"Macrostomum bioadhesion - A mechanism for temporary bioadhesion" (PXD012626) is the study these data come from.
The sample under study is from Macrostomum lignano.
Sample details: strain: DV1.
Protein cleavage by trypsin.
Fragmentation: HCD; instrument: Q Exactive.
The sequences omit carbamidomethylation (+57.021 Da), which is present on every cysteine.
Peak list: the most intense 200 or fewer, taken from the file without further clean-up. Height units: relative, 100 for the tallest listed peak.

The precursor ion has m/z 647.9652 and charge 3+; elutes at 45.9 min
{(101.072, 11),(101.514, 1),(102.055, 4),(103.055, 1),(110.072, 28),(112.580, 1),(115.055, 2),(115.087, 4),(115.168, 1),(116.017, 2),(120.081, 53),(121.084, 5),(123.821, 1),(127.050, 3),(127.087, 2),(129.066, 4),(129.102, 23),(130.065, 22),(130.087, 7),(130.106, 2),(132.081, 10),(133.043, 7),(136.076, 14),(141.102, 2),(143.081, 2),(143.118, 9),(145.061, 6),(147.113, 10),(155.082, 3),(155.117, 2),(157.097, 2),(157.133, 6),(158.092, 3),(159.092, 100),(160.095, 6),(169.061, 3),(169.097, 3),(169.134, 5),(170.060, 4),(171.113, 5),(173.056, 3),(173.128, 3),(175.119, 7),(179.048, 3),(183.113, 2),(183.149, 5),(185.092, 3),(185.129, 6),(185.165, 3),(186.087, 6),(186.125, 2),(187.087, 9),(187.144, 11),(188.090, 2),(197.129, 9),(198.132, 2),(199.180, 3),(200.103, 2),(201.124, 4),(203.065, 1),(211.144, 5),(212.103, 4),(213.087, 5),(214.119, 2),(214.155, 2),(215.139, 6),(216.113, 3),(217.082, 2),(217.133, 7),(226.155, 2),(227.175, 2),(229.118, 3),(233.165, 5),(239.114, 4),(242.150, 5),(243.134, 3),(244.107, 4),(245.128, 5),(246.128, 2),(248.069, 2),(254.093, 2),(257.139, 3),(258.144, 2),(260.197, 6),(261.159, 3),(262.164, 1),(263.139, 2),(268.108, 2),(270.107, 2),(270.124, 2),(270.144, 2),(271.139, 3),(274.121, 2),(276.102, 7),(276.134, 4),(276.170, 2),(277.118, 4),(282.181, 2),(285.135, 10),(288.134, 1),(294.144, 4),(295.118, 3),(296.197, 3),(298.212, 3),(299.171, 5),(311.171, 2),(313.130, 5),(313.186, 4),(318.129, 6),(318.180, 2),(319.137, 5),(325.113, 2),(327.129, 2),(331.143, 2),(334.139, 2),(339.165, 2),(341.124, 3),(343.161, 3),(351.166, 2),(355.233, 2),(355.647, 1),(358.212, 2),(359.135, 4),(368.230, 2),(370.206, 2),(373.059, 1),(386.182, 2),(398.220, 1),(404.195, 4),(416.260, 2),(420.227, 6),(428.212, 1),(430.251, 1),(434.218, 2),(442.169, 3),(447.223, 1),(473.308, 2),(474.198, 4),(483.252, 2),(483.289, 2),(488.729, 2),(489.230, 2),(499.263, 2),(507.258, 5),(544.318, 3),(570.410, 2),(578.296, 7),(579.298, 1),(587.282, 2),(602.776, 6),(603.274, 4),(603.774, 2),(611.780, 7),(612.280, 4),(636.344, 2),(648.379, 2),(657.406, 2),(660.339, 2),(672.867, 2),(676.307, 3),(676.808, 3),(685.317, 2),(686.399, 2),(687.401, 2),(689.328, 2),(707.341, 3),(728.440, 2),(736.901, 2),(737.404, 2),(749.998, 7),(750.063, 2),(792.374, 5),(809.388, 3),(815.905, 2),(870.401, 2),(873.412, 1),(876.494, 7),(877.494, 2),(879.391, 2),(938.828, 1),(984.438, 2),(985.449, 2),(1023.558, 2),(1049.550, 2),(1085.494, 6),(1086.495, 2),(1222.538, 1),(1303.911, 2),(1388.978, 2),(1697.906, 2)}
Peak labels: 147.113 = y(1) +K | 260.197 = y(2) +L | 420.227 = y(3) +C | 507.258 = y(4) +S | 578.296 = y(5) +A | 707.341 = y(6) +E | 870.401 = y(7) +Y | 984.438 = y(8) +N | 1085.494 = y(9) +T | 611.780 = y(10)^2 +H | 685.317 = y(11)^2 +F | 792.374 = y(13)^2 +TL | 173.056 = b(2) +DG | 359.135 = b(3) +W | 129.102 = y(1)-H2O | 130.087 = y(1)-NH3 | 245.128 = y(4)-H2O^2 | 689.328 = y(6)-H2O | 602.776 = y(10)-H2O^2 | 676.307 = y(11)-H2O^2 | 341.124 = b(3)-H2O | 442.169 = b(4)-H2O | 145.061 = a(2) | 331.143 = a(3) | 187.144 = internal-TL-CO | 197.129 = internal-TL-H2O | 215.139 = internal-TL | 216.113 = internal-GW-CO | 233.165 = internal-LF-CO | 239.114 = internal-HT | 244.107 = internal-GW | 246.128 = internal-CL-CO | 248.069 = internal-SC | 257.139 = internal-FH-CO | 261.159 = internal-LF | 270.124 = internal-WT-H2O | 274.121 = internal-CL | 285.135 = internal-FH | 288.134 = internal-WT | 386.182 = internal-FHT | 398.220 = internal-LFH | 499.263 = internal-TLFH | 102.055 = E immonium | 110.072 = H immonium | 120.081 = F immonium | 133.043 = C(cam) immonium | 136.076 = Y immonium | 159.092 = W immonium | 121.084 = F immonium M+1 | 130.106 = y(1)-H2O M+1 | 160.095 = W immonium M+1 | 198.132 = internal-TL-H2O M+1 | 579.298 = y(5) M+1 | 603.274 = y(10)-H2O^2 M+1 | 603.774 = y(10)-H2O^2 M+2 | 612.280 = y(10)^2 M+1 | 676.808 = y(11)-H2O^2 M+1 | 985.449 = y(8) M+1 | 1086.495 = y(9) M+1
Proposed peptide: DGWTLFHTNYEASCLK
Certainty: firm, 99%
Modifications: only the fixed ones; Molecular formula: C87H124N22O27S; Calculated mass: 1940.8727 Da; Explained intensity: 52%; Source protein: Ig-like domain-containing protein (A0A1I8I158); Protein's organism: Macrostomum lignano; Order taken from the database: D1-G2, T4-L5